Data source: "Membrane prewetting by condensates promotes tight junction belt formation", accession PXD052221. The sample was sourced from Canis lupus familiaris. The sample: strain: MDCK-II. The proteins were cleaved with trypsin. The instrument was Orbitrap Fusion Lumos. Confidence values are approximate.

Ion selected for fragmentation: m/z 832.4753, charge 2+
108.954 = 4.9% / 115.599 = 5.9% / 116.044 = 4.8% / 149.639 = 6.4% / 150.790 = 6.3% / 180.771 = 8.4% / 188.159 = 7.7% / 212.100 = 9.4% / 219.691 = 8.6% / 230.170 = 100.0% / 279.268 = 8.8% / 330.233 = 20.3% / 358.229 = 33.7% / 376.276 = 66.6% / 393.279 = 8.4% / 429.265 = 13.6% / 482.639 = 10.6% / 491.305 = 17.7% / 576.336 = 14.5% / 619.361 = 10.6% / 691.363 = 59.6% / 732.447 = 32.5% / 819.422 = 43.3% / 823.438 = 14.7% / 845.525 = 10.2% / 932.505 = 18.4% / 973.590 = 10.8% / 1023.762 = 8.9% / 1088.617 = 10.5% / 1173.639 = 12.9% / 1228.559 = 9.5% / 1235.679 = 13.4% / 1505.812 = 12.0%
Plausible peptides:
  [TMT6plex]-QAFDQILQDK[TMT6plex] [secure, 99%]
Monoisotopic mass: 1662.9347 Da
Error: +0.8 ppm
Cleavages seen: 9 of 9
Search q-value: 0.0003
Peak assignments: cleaved tag = 230.17, a1 = 330.23, b1 = 358.23, y1 = 376.28, b2 = 429.27, y2 = 491.31, b3 = 576.34, y3 = 619.36, b4 = 691.36, y4 = 732.45, b5 = 819.42, y5 = 845.53, b6 = 932.51, y6 = 973.59, y7 = 1088.62, b8 = 1173.64, y8 = 1235.68